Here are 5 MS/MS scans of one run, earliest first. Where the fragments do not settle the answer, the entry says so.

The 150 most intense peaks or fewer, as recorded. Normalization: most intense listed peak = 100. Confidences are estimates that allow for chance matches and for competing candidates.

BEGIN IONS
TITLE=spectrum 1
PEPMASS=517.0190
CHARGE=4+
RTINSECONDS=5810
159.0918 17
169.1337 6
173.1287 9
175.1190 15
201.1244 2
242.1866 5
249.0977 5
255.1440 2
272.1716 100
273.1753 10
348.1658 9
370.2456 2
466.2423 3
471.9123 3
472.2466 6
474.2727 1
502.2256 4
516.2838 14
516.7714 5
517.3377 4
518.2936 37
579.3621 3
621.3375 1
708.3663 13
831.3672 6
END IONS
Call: LKQLVDEKHVEGWDDPR via the M+1 peak - possible, 45%; else LKQLVDEKHVDAWDDPR via the M+1 peak - possible, 40%
More than one sequence is compatible with the scan.
Peak annotations, taking the likeliest candidate: 159.0918 = imm W; 175.1190 = y1; 242.1866 = b2; 255.1440 = y2-NH3; 272.1716 = y2; 273.1753 = y2+i; 370.2456 = b3; 502.2256 = y4; 516.7714 = p⁴⁺

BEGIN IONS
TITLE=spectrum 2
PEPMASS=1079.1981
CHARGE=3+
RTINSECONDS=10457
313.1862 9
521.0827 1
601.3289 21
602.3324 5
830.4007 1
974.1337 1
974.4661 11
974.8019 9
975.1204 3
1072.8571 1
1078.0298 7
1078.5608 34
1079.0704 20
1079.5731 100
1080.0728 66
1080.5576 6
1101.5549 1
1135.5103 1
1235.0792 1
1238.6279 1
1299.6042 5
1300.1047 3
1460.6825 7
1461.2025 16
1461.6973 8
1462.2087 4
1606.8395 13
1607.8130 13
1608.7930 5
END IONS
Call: QALPLLEQADNQDDAASTLHTAVGGDPELSR via the M+3 peak - possible, 50%; else QALPLLEQADN[+0.9840]QDDAASTLHTAVGGDPELSR via the M+2 peak - unlikely, 5%
A deamidated peptide is hard to tell from a heavier isotope of the unmodified one.
Peak annotations, taking the likeliest candidate: 313.1862 = b3; 601.3289 = y5; 602.3324 = y5+i; 830.4007 = y8; 974.1337 = y28³⁺; 974.4661 = y28³⁺+i; 974.8019 = y28³⁺+2i; 1101.5549 = y11; 1460.6825 = y28²⁺

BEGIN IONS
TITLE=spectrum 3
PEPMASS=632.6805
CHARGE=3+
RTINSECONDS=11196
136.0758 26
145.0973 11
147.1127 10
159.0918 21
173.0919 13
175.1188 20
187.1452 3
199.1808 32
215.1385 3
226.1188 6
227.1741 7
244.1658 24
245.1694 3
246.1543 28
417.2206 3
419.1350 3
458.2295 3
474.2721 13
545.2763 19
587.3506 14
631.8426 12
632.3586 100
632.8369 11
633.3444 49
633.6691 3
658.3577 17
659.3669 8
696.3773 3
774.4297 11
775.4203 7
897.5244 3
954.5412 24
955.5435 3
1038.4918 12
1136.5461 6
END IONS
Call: TAADVIELQGPNVILDAR via the M+1 peak - probable, 90%
Monoisotopic mass: 1894.0160 Da
Bonds covered: 8 of 17
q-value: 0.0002
Protein's organism: Pseudomonas putida
Order taken from the database: T1-A2, A3-V5, I6-Q9, P11-V13, L15-D16
Peak annotations: 145.0973 = a2; 173.0919 = b2; 175.1188 = y1; 226.1188 = b3-H2O; 246.1543 = y2; 458.2295 = b5; 474.2721 = y4; 587.3506 = y5; 897.5244 = y8; 954.5412 = y9; 955.5435 = y9+i

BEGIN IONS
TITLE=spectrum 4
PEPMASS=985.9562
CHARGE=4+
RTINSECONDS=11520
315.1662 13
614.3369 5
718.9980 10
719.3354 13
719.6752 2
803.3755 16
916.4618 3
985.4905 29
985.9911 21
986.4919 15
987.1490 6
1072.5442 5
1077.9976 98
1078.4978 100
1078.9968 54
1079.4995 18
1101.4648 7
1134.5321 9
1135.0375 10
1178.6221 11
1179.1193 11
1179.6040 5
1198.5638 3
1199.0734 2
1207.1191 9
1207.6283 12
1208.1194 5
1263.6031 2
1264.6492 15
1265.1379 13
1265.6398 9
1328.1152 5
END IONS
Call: AAEEATEQAAELAEEQLPGEELLQDEQEGTDGERPR via the M+2 peak - possible, 60%
Peak annotations: 614.3369 = y5; 718.9980 = y19³⁺; 719.3354 = y19³⁺+i; 719.6752 = y19³⁺+2i; 1077.9976 = y19²⁺; 1078.4978 = y19²⁺+i; 1078.9968 = y19²⁺+2i; 1079.4995 = y19²⁺+3i; 1101.4648 = b11; 1134.5321 = y20²⁺; 1135.0375 = y20²⁺+i; 1198.5638 = y21²⁺; 1199.0734 = y21²⁺+i

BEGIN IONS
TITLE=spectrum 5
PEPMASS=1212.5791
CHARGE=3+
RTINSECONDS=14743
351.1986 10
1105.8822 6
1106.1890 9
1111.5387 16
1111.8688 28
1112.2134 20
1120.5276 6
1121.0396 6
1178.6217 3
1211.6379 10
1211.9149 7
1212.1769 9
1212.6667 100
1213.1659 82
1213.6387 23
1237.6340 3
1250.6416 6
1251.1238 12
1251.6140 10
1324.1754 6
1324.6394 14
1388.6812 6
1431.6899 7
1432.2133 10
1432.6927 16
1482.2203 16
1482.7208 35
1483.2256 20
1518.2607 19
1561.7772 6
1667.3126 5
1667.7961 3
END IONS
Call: TSNPNSATSQFFINVADNDFLNPGRDAGYAVFGK via the M+1 peak - possible, 45%
Peak annotations: 351.1986 = y3; 1111.5387 = y21-H2O²⁺; 1120.5276 = y21²⁺; 1237.6340 = y12; 1324.1754 = y24²⁺; 1431.6899 = y26²⁺; 1482.2203 = y27²⁺; 1482.7208 = y27²⁺+i; 1483.2256 = y27²⁺+2i

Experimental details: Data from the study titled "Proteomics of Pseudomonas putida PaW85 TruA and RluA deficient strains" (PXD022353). Material from Pseudomonas putida KT2440 was analysed. Conditions of this sample: strain: PaW85 (KT2440 isogenic); material: whole cells; genotype: wild type; medium: M9 glucose + casamino acids; time: mid-log phase. For digestion, trypsin was used. Data acquired on LTQ Orbitrap XL.